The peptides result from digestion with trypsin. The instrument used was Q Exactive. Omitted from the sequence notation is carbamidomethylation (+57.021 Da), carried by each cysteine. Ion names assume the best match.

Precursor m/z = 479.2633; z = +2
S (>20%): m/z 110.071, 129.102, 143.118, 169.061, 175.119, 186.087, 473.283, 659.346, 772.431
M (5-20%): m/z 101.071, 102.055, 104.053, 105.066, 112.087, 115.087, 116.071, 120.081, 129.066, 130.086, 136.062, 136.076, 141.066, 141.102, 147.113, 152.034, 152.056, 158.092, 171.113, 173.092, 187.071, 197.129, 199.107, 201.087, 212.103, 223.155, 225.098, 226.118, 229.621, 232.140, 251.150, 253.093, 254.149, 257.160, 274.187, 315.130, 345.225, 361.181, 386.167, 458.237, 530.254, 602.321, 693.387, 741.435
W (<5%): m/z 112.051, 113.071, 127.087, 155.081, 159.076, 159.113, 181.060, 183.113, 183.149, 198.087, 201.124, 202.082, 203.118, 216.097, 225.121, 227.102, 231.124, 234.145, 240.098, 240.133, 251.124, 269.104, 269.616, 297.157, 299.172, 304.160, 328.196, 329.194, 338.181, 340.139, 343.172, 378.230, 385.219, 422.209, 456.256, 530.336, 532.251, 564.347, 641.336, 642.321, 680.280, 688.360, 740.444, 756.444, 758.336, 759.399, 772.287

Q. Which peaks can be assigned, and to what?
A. 175.12: y1, 274.19: y2, 345.23: y3, 473.28: y4, 602.32: y5, 659.35: y6, 772.43: y7, 186.09: b2, 299.17: b3, 257.16: y2-NH3, 328.20: y3-NH3, 456.26: y4-NH3, 641.34: y6-H2O, 642.32: y6-NH3, 169.06: b2-NH3, 338.18: b4-H2O, 158.09: a2, 143.12: internal-IG-CO, 159.08: internal-GE-CO, 171.11: internal-IG, 187.07: internal-GE, 315.13: internal-GEQ, 386.17: internal-GEQA, 101.07: immonium Q, 102.06: immonium E, 112.09: immonium R-NH3

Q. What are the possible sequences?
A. GQIGEQAVR - 90%

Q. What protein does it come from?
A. Syntaxin 2 (syn-2, Q1K7J3), residues 180 to 188.

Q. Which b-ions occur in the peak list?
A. b2 and b3.

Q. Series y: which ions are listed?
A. y1, y2, y3, y4, y5, y6 and y7.